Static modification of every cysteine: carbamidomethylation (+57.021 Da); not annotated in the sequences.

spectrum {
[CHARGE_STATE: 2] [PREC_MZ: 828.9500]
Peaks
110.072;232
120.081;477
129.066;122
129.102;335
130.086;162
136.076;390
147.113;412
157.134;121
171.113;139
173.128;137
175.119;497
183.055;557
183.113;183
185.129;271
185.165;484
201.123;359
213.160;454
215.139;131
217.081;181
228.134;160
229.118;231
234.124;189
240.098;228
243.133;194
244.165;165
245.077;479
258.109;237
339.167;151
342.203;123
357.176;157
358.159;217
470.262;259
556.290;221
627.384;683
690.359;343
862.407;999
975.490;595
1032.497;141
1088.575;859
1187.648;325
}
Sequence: VIEQVLIGDECLIR
Estimated probability: 99%
Share of listed intensity explained: 42%
Backbone bonds with an ion: 8 of 13
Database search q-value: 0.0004
Neutral mass: 1655.885 Da
Order not shown by the fragments: V1-I2, G8-D9, E10-I13
Marked peaks: 862.407: y7; 1088.575: y9; 975.490: y8; 175.119: y1; 185.165: a2; 213.160: b2; 690.359: y5; 1187.648: y10; 470.262: b4; 357.176: internal-EQV; 339.167: internal-EQV-H2O; 342.203: b3

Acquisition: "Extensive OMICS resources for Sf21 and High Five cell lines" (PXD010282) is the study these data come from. The study's record names Spodoptera frugiperda and Trichoplusia ni. Sample details: strain: Sf21; material: cells; extract: tryptic peptides, high pH reversed-phase prefractionated; method: MaxQuant Andromeda peak list, HCD FTMS. Proteins were cut into peptides with trypsin. Where isotope peaks gave a fragment's charge, it was converted to its singly charged m/z.